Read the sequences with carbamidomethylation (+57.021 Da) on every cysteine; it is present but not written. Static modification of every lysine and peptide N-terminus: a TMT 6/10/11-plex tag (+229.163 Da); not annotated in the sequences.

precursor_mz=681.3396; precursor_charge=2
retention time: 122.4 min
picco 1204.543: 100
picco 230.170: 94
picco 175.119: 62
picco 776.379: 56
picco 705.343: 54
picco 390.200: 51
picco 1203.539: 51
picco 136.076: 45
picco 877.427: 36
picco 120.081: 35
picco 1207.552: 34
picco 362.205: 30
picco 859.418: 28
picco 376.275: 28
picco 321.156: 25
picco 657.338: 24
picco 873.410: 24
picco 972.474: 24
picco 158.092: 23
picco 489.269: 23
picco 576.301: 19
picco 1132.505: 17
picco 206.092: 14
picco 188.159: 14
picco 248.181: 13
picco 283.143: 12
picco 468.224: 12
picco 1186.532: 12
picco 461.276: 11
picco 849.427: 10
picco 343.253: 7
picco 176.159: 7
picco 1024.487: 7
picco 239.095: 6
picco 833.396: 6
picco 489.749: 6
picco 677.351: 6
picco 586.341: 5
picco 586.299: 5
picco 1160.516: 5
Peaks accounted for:
mz,ion
175.12,y1 +R
586.30,y4 +TFY
657.34,y5 +A
873.41,y7 +SE
972.47,y8 +V
390.20,b1 +C
489.27,b2 +V
576.30,b3 +S
705.34,b4 +E
776.38,b5 +A
877.43,b6 +T
1024.49,b7 +F
158.09,y1-NH3
321.16,y2-NH3
468.22,y3-NH3
859.42,b6-H2O
362.21,a1
461.28,a2
677.35,a4
120.08,F immonium
136.08,Y immonium
230.17,intact tag
ID: CVSEATFYR, near certain
Modifications: only the fixed ones | Chemical formula: C57[13C]4H93N14[15N]O18S | Calculated mass: 1360.6648 Da | Precursor mass error: -0.1 ppm | Matched intensity: 67% | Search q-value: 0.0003 | Protein: Uncharacterized protein KIAA0513 (KIAA0513, O60268) | Observed mass: 1360.665 Da | Order taken from the database: none

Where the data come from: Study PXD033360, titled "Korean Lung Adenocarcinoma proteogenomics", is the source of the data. Sample source (organism): Homo sapiens. Cryo-pulverized tissue lysed in 8 M urea, reduced, alkylated, LysC/trypsin digested, TMT 10-plex labelled, high-pH reversed-phase fractionated (24 fractions), nanoLC C18 50 cm, 180 min gradient, Q Exactive DDA HCD. Protein cleavage by trypsin. Instrument = Q Exactive; fragmentation = HCD.